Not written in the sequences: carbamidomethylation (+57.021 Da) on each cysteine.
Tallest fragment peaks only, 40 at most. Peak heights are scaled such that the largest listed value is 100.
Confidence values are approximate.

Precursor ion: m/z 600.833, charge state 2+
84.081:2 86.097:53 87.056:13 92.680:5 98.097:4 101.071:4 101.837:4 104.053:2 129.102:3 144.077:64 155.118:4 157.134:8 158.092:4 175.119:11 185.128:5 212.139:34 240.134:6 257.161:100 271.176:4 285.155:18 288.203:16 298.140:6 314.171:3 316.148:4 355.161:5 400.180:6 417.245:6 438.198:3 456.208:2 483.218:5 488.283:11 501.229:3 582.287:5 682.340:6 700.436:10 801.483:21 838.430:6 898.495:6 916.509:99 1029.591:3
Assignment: NGIDTLK[+42.0106]ELR, good, 90%
Formula: C51H89N15O18 | Intensity explained: 77% | Bonds covered: 7 of 9 | Neutral mass: 1199.651 Da | Stretches of unproven order: N1-G2, L6-K7
What each peak is: 175.119 -> y1, 288.203 -> y2, 417.245 -> y3, 700.436 -> y5, 801.483 -> y6, 916.509 -> y7, 1029.591 -> y8, 285.155 -> b3, 400.180 -> b4, 501.229 -> b5, 158.092 -> y1-NH3, 271.176 -> y2-NH3, 898.495 -> y7-H2O, 483.218 -> b5-H2O, 87.056 -> a1, 144.077 -> a2, 257.161 -> a3, 86.097 -> imm. L/I

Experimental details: Sample conditions: method: data-dependent acquisition. For digestion, trypsin was used. Fragmented by HCD.